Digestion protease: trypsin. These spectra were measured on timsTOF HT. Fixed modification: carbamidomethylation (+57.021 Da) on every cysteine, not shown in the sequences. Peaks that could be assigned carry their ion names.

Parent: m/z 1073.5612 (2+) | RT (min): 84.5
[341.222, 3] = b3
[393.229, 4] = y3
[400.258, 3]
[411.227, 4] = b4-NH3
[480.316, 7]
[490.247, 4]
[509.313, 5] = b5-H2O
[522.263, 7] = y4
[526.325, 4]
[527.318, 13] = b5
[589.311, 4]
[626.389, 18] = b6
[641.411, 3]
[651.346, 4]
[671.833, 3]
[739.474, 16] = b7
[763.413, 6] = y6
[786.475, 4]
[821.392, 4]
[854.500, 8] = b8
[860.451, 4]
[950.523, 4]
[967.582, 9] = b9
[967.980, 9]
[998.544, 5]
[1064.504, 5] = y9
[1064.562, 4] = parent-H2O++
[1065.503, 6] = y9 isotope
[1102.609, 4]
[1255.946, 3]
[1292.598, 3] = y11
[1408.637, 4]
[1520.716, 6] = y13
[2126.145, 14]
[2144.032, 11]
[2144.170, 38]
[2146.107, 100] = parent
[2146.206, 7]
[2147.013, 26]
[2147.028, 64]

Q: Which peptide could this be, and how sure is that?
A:
- VLQSVVIDLDGDEQLEFAR	99%

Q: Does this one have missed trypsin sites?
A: None.

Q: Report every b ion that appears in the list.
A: b3, b5, b6, b7, b8 and b9.

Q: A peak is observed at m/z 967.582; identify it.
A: m/z 967.582 corresponds to b9, i.e. the first 9 residues (VLQSVVIDL), charge 1+.